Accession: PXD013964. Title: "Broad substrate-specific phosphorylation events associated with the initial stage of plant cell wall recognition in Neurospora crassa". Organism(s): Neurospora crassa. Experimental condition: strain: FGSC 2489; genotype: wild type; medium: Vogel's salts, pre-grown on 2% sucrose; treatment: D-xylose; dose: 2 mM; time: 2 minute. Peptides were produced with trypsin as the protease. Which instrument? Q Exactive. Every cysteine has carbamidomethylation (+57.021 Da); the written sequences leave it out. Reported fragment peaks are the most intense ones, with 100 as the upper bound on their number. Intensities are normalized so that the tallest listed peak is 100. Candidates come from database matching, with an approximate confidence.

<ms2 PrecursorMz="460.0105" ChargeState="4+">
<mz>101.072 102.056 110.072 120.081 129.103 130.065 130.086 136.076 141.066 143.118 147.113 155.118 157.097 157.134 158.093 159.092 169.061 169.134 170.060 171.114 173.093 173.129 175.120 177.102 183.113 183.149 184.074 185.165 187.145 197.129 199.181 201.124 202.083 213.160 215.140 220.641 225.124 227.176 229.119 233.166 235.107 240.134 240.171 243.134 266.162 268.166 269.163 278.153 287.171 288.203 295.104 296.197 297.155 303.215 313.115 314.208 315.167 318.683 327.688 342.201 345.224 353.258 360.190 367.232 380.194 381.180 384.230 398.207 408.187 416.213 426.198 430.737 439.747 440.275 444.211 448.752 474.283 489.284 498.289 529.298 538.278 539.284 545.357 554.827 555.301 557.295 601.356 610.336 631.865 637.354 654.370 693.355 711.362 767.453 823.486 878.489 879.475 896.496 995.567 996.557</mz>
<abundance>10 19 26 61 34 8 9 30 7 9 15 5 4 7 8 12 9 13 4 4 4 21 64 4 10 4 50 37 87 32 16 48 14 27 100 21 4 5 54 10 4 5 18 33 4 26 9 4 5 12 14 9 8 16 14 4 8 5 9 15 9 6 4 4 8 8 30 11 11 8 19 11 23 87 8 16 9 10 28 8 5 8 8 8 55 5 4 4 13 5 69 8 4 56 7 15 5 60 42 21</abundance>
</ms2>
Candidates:
1. LEGGSLATIVEIVDHKR (firm, 99%)
Chemical formula: C80H137N23O26; Precursor mass error: +1.3 ppm; Matched intensity: 65%; Backbone bonds with an ion: 12 of 16; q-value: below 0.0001; From protein: Ribosomal protein L14 (NCU00634, Q7SI18); Residues: 22-38; Taxon: Neurospora crassa; Measured neutral mass: 1836.013 Da; Residues the ladder does not order: L1-E2, G3-S5, A7-T8
Ion assignments: 102.056 [imm(E)]; 110.072 [imm(H)]; 158.093 [y1-NH3]; 173.093 [int. AT]; 173.129 [int. SL-CO]; 175.120 [y1]; 183.113 [int. SL-H2O]; 184.074 [int. GGS-H2O]; 185.165 [int. IV-CO]; 201.124 [int. SL]; 202.083 [int. GGS]; 213.160 [int. IV]; 215.140 [a2]; 220.641 [y3++]; 225.124 [b2-H2O]; 229.119 [int. VE]; 243.134 [b2]; 266.162 [int. HK]; 278.153 [y4++]; 296.197 [int. TIV-H2O]; 303.215 [y2]; 314.208 [int. TIV]; 315.167 [int. GGSL]; 318.683 [y5-H2O++]; 327.688 [y5++]; 342.201 [int. IVE]; 384.230 [y6++]; 416.213 [a5]; 426.198 [b5-H2O]; 439.747 [y7-H2O++]; 440.275 [y3]; 444.211 [b5]; 448.752 [y7++]; 489.284 [y8-H2O++]; 498.289 [y8++]; 529.298 [a6]; 538.278 [y4-NH3]; 539.284 [b6-H2O]; 554.827 [y9++]; 555.301 [y4]; 557.295 [b6]; 631.865 [y11-H2O++]; 654.370 [y5]; 711.362 [b8-H2O]; 767.453 [y6]; 878.489 [y7-H2O]; 879.475 [y7-NH3]; 896.496 [y7]; 995.567 [y8]